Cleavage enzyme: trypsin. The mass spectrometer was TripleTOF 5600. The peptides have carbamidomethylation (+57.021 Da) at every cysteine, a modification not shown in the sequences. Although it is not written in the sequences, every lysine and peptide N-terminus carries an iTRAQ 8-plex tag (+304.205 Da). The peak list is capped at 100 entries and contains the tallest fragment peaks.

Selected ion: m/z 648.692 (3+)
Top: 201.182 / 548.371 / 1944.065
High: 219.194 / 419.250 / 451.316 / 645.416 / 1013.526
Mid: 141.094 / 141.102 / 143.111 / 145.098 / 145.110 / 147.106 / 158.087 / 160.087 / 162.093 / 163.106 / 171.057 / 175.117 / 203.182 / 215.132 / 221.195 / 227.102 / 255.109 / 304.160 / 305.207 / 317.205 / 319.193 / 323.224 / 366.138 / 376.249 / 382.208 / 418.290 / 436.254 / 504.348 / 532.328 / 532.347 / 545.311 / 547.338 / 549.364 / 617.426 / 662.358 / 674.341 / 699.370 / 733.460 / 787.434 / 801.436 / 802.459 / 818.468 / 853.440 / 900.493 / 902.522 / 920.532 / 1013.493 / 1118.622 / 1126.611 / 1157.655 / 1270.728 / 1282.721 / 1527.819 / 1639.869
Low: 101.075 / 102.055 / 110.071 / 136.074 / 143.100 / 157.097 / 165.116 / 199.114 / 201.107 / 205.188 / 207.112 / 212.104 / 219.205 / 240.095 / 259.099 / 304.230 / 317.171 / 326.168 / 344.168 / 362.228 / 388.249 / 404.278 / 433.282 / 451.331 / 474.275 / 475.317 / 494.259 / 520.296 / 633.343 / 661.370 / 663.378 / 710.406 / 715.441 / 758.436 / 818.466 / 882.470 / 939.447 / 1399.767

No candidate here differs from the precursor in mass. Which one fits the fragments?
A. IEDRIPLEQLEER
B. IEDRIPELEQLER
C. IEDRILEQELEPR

Choose B, IEDRIPELEQLER.

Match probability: 99%
Annotation: 102.055 imm. E, 175.117 y1, 304.160 y2, 418.290 b1, 545.311 y4, 547.338 b2, 633.343 y10-17^2+, 662.358 b3, 674.341 y5, 699.370 y11^2+, 787.434 y6, 801.436 b4-17, 818.468 b4, 1013.526 y8, 1126.611 y9, 1157.655 b7, 1270.728 b8, 1282.721 y10, 1399.767 b9, 1527.819 b10, 1944.065 p